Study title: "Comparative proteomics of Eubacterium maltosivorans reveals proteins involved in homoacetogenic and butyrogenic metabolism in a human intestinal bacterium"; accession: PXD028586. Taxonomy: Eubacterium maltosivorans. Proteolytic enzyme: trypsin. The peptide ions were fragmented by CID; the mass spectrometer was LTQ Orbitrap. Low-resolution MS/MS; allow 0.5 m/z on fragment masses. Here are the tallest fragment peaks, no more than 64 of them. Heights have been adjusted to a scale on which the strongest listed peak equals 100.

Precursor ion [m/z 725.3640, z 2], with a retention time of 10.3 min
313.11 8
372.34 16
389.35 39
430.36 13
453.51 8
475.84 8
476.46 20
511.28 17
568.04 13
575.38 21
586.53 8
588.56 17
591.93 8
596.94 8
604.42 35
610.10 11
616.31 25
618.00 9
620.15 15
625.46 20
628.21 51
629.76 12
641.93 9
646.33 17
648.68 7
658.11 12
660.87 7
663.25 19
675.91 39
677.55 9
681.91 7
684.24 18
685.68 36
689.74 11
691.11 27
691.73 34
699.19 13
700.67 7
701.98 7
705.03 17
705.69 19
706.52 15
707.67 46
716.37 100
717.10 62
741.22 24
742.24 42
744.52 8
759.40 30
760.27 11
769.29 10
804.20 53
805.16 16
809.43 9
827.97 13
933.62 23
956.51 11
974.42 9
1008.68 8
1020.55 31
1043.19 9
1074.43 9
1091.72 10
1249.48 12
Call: VTGTASEISQSNQK
Probability: 99%
Molecular formula: C58H100N18O25; Calculated monoisotopic mass: 1448.7107 Da; Precursor mass error: +1.9 ppm; Cleavages seen: 11 of 13; Source protein: V-type ATP synthase subunit I (CPZ25_003355, A0A4P9C726); Location: 207-220; Protein's organism: Eubacterium maltosivorans; Observed mass: 1448.713 Da; Order taken from the database: N12-K14
Marked peaks:
313.11 8 unknown
372.34 16 y3-NH3
389.35 39 y3
430.36 13 b5
453.51 8 unknown
475.84 8 unknown
476.46 20 y4
511.28 17 unknown
568.04 13 unknown
575.38 21 unknown
586.53 8 y5-H2O
588.56 17 unknown
591.93 8 unknown
596.94 8 y11^2
604.42 35 y5
610.10 11 unknown
616.31 25 unknown
618.00 9 unknown
620.15 15 unknown
625.46 20 y12^2
628.21 51 unknown
629.76 12 unknown
641.93 9 unknown
646.33 17 b7
648.68 7 unknown
658.11 12 unknown
660.87 7 unknown
663.25 19 unknown
675.91 39 y13^2
677.55 9 unknown
681.91 7 unknown
684.24 18 unknown
685.68 36 unknown
689.74 11 unknown
691.11 27 unknown
691.73 34 unknown
699.19 13 unknown
700.67 7 unknown
701.98 7 unknown
705.03 17 unknown
705.69 19 unknown
706.52 15 unknown
707.67 46 unknown
716.37 100 parent-H2O^2
717.10 62 unknown
741.22 24 unknown
742.24 42 unknown
744.52 8 unknown
759.40 30 b8
760.27 11 b8 isotope
769.29 10 unknown
804.20 53 y7
805.16 16 y7 isotope
809.43 9 unknown
827.97 13 unknown
933.62 23 y8
956.51 11 b10-H2O
974.42 9 b10
1008.68 8 unknown
1020.55 31 y9
1043.19 9 unknown
1074.43 9 unknown
1091.72 10 y10
1249.48 12 y12